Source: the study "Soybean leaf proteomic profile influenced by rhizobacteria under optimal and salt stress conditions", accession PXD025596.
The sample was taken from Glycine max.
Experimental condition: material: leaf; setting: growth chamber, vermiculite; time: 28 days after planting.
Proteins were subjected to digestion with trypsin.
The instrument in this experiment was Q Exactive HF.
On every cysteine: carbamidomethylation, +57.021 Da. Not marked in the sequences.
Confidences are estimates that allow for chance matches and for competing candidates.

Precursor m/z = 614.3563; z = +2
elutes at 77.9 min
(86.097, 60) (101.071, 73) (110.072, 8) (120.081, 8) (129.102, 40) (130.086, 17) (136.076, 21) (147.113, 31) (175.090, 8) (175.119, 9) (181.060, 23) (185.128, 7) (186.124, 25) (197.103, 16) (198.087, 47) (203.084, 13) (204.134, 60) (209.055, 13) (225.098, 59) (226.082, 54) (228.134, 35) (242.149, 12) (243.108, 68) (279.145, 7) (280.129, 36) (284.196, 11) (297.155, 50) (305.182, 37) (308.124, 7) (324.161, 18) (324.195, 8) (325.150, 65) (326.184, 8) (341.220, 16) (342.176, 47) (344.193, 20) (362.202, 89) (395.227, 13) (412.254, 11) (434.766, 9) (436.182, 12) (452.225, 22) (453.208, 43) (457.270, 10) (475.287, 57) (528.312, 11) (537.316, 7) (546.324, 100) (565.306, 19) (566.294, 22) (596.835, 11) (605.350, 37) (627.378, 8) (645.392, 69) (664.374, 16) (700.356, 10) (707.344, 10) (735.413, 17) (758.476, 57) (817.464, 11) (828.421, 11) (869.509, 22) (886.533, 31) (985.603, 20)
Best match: QNVQLVALGTGK
P(correct): 99%
Formula: C53H94N16O17
Precursor error: -0.2 ppm
Share of listed intensity explained: 78%
Bonds covered: 10 of 11
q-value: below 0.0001
Protein match: Granule-bound starch synthase 1, chloroplastic/amyloplastic (LOC100037476, A1YZE0)
Protein's organism: Glycine max
Neutral mass: 1226.698 Da
Ion assignments: 147.113 -> y1, 204.134 -> y2, 305.182 -> y3, 362.202 -> y4, 475.287 -> y5, 546.324 -> y6, 645.392 -> y7, 758.476 -> y8, 886.533 -> y9, 985.603 -> y10, 243.108 -> b2, 342.176 -> b3, 129.102 -> y1-H2O, 130.086 -> y1-NH3, 186.124 -> y2-H2O, 344.193 -> y4-H2O, 528.312 -> y6-H2O, 627.378 -> y7-H2O, 869.509 -> y9-NH3, 434.766 -> y9-H2O++, 225.098 -> b2-H2O, 226.082 -> b2-NH3, 325.150 -> b3-NH3, 452.225 -> b4-H2O, 453.208 -> b4-NH3, 565.306 -> b5-H2O, 566.294 -> b5-NH3, 664.374 -> b6-H2O, 735.413 -> b7-H2O, 101.071 -> a1, 605.350 -> prec-H2O++, 185.128 -> int AL, 228.134 -> int VQ, 242.149 -> int QL, 284.196 -> int LVA, 341.220 -> int VQL, 412.254 -> int QLVA, 86.097 -> immonium L/I